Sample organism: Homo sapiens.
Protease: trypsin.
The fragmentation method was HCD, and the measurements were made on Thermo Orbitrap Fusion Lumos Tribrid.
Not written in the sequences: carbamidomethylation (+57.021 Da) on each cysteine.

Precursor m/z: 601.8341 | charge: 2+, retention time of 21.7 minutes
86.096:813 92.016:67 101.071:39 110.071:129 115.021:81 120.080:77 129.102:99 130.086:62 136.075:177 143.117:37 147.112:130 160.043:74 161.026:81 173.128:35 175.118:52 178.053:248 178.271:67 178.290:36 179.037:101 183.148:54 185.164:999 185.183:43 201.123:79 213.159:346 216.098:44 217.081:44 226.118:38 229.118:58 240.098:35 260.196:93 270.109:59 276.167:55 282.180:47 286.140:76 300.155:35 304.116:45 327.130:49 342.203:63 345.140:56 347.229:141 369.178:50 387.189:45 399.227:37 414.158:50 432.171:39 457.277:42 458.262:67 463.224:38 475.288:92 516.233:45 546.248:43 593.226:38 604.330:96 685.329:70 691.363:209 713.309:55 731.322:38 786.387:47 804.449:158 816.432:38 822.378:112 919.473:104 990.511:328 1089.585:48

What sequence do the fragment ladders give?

Neutral mass 1201.654 Da (precursor m/z 601.8341, 2+).

Stepping through the y ions from the C-terminus, beginning from water plus a proton (19.018):
y1 147.112: +128.094 = K
y2 260.196: +113.084 = L/I
y3 347.229: +87.033 = S
y4 475.288: +128.059 = Q
y5 604.330: +129.042 = E
y6 691.363: +87.033 = S
y7 804.449: +113.086 = L/I
y8 919.473: +115.024 = D
y9 990.511: +71.038 = A
y10 1089.585: +99.074 = V
Gap between the last y ion and the whole peptide (MH+): 113.08 = L/I

b ladder from the N-terminus, baseline proton = 1.007:
b2 213.159: +212.152 = a mass that would fit L/I + V
b ion 399.227: +186.068 = a mass that would fit W, or A + D, or E + G

The peptide assignment is IVADLSEQSLK, for which the calculated mass is 1201.655 Da. The masses do not tell L from I, so that choice is not read from the ladders.

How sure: very strong
Annotation:
m/z 86.096: imm(L/I)
m/z 101.071: imm(Q)
m/z 129.102: y1-H2O
m/z 130.086: y1-NH3
m/z 147.112: y1
m/z 173.128: internal LS-CO
m/z 185.164: a2
m/z 201.123: internal LS
m/z 213.159: b2
m/z 216.098: internal QS
m/z 217.081: internal SE
m/z 229.118: internal DL
m/z 260.196: y2
m/z 286.140: internal VAD
m/z 300.155: internal ADL
m/z 327.130: internal SEQ-H2O
m/z 345.140: internal SEQ
m/z 347.229: y3
m/z 387.189: internal ADLS
m/z 399.227: b4
m/z 432.171: internal SEQS
m/z 457.277: y4-H2O
m/z 458.262: y4-NH3
m/z 475.288: y4
m/z 604.330: y5
m/z 691.363: y6
m/z 804.449: y7
m/z 919.473: y8
m/z 990.511: y9
m/z 1089.585: y10